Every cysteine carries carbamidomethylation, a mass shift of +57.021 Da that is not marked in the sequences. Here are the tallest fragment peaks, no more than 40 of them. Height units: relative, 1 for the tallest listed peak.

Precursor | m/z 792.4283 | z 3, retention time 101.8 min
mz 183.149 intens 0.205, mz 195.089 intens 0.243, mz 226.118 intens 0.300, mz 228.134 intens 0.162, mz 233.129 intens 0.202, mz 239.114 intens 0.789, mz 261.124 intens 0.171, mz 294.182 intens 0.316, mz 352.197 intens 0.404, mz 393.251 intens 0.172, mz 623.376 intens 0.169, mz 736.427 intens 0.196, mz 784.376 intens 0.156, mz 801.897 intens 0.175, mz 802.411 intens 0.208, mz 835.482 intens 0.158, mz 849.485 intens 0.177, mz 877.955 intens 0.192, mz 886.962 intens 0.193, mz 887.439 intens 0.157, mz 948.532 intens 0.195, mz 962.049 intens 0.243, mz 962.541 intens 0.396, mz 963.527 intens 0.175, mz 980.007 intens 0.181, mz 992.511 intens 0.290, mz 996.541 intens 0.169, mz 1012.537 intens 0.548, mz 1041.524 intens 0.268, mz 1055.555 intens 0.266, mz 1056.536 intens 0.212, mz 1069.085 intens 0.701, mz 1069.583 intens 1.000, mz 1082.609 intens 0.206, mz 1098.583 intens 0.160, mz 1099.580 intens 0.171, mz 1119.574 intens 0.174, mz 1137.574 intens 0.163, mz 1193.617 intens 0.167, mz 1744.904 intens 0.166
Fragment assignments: 239.114 b2; 294.182 y2; 352.197 b3; 393.251 y3; 877.955 b15++; 1012.537 y17++; 1055.555 y9; 1069.085 y18++; 1069.583 y18++ isotope
What it could be: {"THLTELQRLLDTAFDLDVFK": "90%"}
Precursor error: +4.1 ppm
Intensity explained: 41%
Species: Homo sapiens
Measured neutral mass: 2374.263 Da

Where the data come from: The sample originates from Homo sapiens. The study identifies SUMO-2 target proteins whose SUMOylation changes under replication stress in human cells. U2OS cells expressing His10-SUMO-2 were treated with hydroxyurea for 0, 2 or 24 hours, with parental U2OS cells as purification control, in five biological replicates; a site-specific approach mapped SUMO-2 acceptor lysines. The sample: strain: U2OS; treatment: hydroxyurea; time: 2 h; extract: His10-SUMO-2 conjugate purification (denaturing). Protein cleavage by trypsin. Fragment ions were generated by HCD.